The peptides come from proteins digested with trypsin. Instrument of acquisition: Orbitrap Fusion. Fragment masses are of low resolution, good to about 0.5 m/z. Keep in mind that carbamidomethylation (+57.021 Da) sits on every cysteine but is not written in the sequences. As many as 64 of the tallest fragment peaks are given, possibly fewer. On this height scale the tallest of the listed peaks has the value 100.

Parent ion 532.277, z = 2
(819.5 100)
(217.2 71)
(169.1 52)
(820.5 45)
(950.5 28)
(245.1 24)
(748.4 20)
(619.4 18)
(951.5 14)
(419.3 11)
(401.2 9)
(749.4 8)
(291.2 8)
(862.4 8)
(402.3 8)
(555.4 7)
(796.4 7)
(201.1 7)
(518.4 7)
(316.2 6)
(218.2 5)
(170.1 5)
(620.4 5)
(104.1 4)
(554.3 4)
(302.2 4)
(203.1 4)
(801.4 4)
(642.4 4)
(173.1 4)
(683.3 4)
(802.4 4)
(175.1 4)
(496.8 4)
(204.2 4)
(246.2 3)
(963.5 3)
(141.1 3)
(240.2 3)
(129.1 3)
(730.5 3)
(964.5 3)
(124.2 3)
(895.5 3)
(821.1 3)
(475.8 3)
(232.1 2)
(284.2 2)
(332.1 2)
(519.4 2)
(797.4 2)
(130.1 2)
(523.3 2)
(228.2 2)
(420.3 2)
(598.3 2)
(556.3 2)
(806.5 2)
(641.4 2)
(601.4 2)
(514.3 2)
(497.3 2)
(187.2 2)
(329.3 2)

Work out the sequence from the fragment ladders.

Neutral mass 1062.539 Da (precursor m/z 532.277, 2+).

Beginning at water plus a proton (19.018), read the y ions from the C-terminus:
y2 204.2: +185.2 = possibly A + N, or G + K/Q (order not shown)
y3 291.2: +87.0 = S
y4 419.3: +128.1 = K/Q
y5 518.4: +99.1 = V
y6 619.4: +101.0 = T
y7 748.4: +129.0 = E
y8 819.5: +71.1 = A
y9 950.5: +131.0 = M
Last y ion to MH+: 113.0 = L/I

b ladder from the N-terminus, baseline proton = 1.007:
b2 245.1: +244.1 = possibly D + E, or F + P, or L/I + M, or M(+15.99) + P (order not shown)
b3 316.2: +71.1 = A

The steps fix LMAETV(K/Q)S<gap 185.2>, where a mass stands for residues that they leave open. Leu and Ile weigh the same, so both are written L.

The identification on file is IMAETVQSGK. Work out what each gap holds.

185.2 Da is GK, whose residues add up to 185.116.
Its calculated mass is 1062.538 Da, and the precursor gives 1062.539.

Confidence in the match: 99%
Fragment matches:
| m/z | ion |
|---|---|
| 104.1 | immonium M |
| 129.1 | y1-H2O |
| 187.2 | y2-NH3 |
| 204.2 | y2 |
| 217.2 | a2 |
| 245.1 | b2 |
| 291.2 | y3 |
| 316.2 | b3 |
| 401.2 | y4-H2O or y8-H2O 2+ |
| 419.3 | y4 |
| 420.3 | y4 isotope |
| 475.8 | y9 2+ |
| 518.4 | y5 |
| 519.4 | y5 isotope |
| 601.4 | y6-H2O |
| 619.4 | y6 |
| 620.4 | y6 isotope |
| 730.5 | y7-H2O |
| 748.4 | y7 |
| 749.4 | y7 isotope |
| 801.4 | y8-H2O |
| 819.5 | y8 |
| 820.5 | y8 isotope |
| 950.5 | y9 |
| 951.5 | y9 isotope |